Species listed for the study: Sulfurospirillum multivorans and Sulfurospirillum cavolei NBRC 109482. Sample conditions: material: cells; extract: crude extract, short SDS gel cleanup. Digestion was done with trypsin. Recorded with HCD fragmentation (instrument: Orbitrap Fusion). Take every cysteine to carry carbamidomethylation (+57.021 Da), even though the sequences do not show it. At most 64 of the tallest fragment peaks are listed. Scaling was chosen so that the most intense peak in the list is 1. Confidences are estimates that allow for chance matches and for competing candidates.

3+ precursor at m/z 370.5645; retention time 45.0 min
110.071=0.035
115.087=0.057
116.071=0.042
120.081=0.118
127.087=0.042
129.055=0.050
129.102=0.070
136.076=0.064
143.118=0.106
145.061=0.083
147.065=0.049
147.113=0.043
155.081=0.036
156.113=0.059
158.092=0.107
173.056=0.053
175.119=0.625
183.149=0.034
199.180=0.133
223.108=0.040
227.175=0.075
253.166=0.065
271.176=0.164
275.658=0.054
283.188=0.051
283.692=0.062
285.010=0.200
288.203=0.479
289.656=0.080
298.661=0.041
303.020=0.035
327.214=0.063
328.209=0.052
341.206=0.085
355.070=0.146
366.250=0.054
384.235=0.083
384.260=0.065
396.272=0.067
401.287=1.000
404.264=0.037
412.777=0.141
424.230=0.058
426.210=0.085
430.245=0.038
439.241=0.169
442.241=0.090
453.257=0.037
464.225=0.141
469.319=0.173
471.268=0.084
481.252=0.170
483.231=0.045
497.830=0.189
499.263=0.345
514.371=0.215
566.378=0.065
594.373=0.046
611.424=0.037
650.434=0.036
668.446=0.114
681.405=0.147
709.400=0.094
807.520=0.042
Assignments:
| m/z | ion |
|---|---|
| 175.12 | y1 |
| 288.20 | y2 |
| 401.29 | y3 |
| 514.37 | y4 |
| 611.42 | y5 |
| 668.45 | y6 |
| 412.78 | y7^2+ |
| 469.32 | y8^2+ |
| 497.83 | y9^2+ |
| 173.06 | b2 |
| 442.24 | b4 |
| 499.26 | b5 |
| 298.66 | b6^2+ |
| 709.40 | b7 |
| 158.09 | y1-NH3 |
| 271.18 | y2-NH3 |
| 384.26 | y3-NH3 |
| 807.52 | y7-NH3 |
| 404.26 | y7-NH3^2+ |
| 424.23 | b4-H2O |
| 481.25 | b5-H2O |
| 289.66 | b6-H2O^2+ |
| 145.06 | a2 |
| 471.27 | a5 |
| 681.41 | a7 |
| 127.09 | internal GP-CO |
| 155.08 | internal GP |
| 199.18 | internal IL-CO |
| 227.18 | internal IL |
| 327.21 | internal GIR |
| 384.24 | internal GIRG |
Matches:
1. DGIRGPILLR (99%)
Mods: none; Formula: C49H88N16O13; Calculated mass: 1108.6717 Da; Error: -0.0 ppm; Share of listed intensity explained: 69%; Cleavages seen: 9 of 9; Protein's organism: Sulfurospirillum multivorans; Observed mass: 1108.672 Da